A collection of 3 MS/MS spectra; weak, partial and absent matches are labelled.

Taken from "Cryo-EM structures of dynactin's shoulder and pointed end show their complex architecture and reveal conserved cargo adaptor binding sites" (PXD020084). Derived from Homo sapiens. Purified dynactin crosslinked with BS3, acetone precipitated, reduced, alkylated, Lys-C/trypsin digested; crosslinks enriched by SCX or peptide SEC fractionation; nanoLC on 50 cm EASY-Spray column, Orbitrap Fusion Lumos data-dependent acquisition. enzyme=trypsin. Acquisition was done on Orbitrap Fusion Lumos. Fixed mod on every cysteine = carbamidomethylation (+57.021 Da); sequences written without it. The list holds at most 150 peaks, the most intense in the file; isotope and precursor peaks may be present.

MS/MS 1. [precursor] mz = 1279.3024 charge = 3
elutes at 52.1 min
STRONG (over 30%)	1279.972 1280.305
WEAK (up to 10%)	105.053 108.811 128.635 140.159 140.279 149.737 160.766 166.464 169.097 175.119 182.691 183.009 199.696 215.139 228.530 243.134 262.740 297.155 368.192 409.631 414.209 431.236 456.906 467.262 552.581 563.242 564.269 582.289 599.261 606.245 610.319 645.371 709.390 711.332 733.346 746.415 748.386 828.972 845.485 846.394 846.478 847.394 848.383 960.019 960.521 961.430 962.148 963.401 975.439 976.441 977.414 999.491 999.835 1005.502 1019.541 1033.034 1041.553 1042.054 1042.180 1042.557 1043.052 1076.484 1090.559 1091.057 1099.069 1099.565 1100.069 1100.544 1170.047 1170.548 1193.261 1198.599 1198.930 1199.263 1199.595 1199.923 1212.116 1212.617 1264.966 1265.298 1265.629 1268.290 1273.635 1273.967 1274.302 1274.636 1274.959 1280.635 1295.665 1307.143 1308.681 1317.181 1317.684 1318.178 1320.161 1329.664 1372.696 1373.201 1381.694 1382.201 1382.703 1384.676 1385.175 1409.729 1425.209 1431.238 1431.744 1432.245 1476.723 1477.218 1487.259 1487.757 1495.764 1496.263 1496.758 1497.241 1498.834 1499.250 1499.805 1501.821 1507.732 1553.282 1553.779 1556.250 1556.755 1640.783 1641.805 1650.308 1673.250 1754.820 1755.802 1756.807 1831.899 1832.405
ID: IEPAQAVDEVEPLPEDYYTRPVNLTEVTTLQQR and a sodium ion in place of a proton (+21.982 Da), position not fixed by the fragments
Estimated probability: 90%
Not ruled out: none close
Assignments:
m/z 169.097: internal PA
m/z 175.119: y1
m/z 215.139: a2
m/z 243.134: b2
m/z 297.155: internal PAQ
m/z 368.192: internal PAQA
m/z 414.209: y3-17
m/z 431.236: y3
m/z 467.262: internal PAQAV
m/z 610.319: b6
m/z 645.371: y5
m/z 709.390: b7
m/z 746.415: y6
m/z 845.485: y7
m/z 846.394: b8
m/z 847.394: b8 13C
m/z 960.019: y16^2
m/z 960.521: y16^2 13C
m/z 975.439: b9
m/z 976.441: b9 13C
m/z 1033.034: y17-17^2
m/z 1041.553: y17^2
m/z 1042.054: y17^2 13C
m/z 1042.557: y17^2 13C2
m/z 1043.052: y17^2 13C3
m/z 1090.559: y18-17^2
m/z 1091.057: y18-17^2 13C
m/z 1099.069: y18^2
m/z 1099.565: y18^2 13C
m/z 1100.069: y18^2 13C2
m/z 1198.599: y31^3
m/z 1198.930: y31^3 13C
m/z 1199.263: y31^3 13C2
m/z 1199.595: y31^3 13C3
m/z 1212.116: y20^2
m/z 1212.617: y20^2 13C
m/z 1273.635: precursor-17^3
m/z 1273.967: precursor-17^3 13C
m/z 1274.302: precursor-17^3 13C2
m/z 1274.636: precursor-17^3 13C3
m/z 1308.681: y22-17^2
m/z 1317.181: y22^2
m/z 1317.684: y22^2 13C
m/z 1318.178: y22^2 13C2
m/z 1372.696: y23-18^2
m/z 1373.201: y23-18^2 13C
m/z 1381.694: y23^2
m/z 1382.201: y23^2 13C
m/z 1382.703: y23^2 13C2
m/z 1431.238: y24^2
m/z 1431.744: y24^2 13C
m/z 1432.245: y24^2 13C2
m/z 1487.259: y25-17^2
m/z 1487.757: y25-17^2 13C
m/z 1495.764: y25^2
m/z 1496.263: y25^2 13C
m/z 1496.758: y25^2 13C2
m/z 1498.834: y13
m/z 1754.820: b16

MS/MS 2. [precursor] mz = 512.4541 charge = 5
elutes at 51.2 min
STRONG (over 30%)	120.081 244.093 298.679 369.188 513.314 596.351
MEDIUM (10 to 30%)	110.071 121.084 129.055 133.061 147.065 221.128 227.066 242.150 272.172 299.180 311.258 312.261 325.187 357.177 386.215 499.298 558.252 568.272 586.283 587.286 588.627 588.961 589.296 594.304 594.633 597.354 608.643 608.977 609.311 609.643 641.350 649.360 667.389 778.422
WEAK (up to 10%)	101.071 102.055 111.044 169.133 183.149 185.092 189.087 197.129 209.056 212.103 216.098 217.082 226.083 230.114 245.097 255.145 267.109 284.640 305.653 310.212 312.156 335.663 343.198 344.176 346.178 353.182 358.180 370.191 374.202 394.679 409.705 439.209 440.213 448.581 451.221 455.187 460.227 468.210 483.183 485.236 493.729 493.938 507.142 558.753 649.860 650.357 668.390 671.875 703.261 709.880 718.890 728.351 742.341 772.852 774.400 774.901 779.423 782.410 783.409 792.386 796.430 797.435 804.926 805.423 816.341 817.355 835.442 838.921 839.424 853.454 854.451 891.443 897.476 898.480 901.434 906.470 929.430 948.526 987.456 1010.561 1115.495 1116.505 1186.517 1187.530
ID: no peptide assigned

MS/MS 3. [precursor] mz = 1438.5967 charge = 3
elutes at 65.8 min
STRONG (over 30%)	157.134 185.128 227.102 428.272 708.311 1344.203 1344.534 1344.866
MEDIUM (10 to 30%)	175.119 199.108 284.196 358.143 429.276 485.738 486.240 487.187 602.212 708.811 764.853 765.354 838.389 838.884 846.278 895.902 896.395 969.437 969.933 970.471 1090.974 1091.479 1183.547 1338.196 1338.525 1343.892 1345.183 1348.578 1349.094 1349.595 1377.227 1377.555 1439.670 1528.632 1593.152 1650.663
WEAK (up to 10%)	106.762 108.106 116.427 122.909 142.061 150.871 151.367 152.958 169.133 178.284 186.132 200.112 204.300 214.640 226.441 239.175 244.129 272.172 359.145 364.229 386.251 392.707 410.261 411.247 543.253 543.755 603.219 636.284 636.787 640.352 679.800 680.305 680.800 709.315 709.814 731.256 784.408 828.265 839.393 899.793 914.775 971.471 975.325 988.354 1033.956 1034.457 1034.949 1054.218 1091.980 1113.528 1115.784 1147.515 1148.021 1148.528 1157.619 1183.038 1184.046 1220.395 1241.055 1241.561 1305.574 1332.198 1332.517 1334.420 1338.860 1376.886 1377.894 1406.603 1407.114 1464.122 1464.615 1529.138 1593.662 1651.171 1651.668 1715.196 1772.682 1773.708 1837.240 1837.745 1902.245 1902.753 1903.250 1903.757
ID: ALVPEMEDEDEEDDSEDAINEFDFLGSGEDGEGAP(ox)DPRR with an M+1 precursor
Estimated probability: 95%
Not ruled out: none close
Assignments:
m/z 157.134: a2
m/z 175.119: y1
m/z 185.128: b2
m/z 186.132: b2 13C
m/z 199.108: internal PE-28
m/z 200.112: internal PE-28 13C
m/z 214.640: y3^2
m/z 227.102: internal PE
m/z 284.196: b3
m/z 358.143: internal PEM
m/z 359.145: internal PEM 13C
m/z 392.707: y7^2
m/z 410.261: y3-18
m/z 411.247: y3-17
m/z 428.272: y3
m/z 429.276: y3 13C
m/z 485.738: y9^2
m/z 486.240: y9^2 13C
m/z 487.187: internal PEME
m/z 543.253: y10^2
m/z 543.755: y10^2 13C
m/z 602.212: internal PEMED
m/z 603.219: internal PEMED 13C
m/z 636.284: y12^2
m/z 636.787: y12^2 13C
m/z 679.800: y13^2
m/z 680.305: y13^2 13C
m/z 680.800: y13^2 13C2
m/z 708.311: y14^2
m/z 708.811: y14^2 13C
m/z 709.315: y14^2 13C2
m/z 709.814: y14^2 13C3
m/z 731.256: internal PEMEDE
m/z 764.853: y15^2
m/z 765.354: y15^2 13C
m/z 784.408: y7
m/z 838.389: y16^2
m/z 838.884: y16^2 13C
m/z 839.393: y16^2 13C2
m/z 895.902: y17^2
m/z 969.437: y18^2
m/z 969.933: y18^2 13C
m/z 970.471: y9
m/z 971.471: y9 13C
m/z 1033.956: y19^2
m/z 1034.457: y19^2 13C
m/z 1034.949: y19^2 13C2
m/z 1090.974: y20^2
m/z 1091.479: y20^2 13C
m/z 1091.980: y20^2 13C2
m/z 1147.515: y21^2
m/z 1148.021: y21^2 13C
m/z 1148.528: y21^2 13C2
m/z 1183.038: y22^2
m/z 1183.547: y22^2 13C
m/z 1184.046: y22^2 13C2
m/z 1348.578: y25^2
m/z 1376.886: y37^3
m/z 1377.227: y37^3 13C
m/z 1377.555: y37^3 13C2
m/z 1377.894: y37^3 13C3
m/z 1902.245: y34^2
m/z 1902.753: y34^2 13C
m/z 1903.250: y34^2 13C2
m/z 1903.757: y34^2 13C3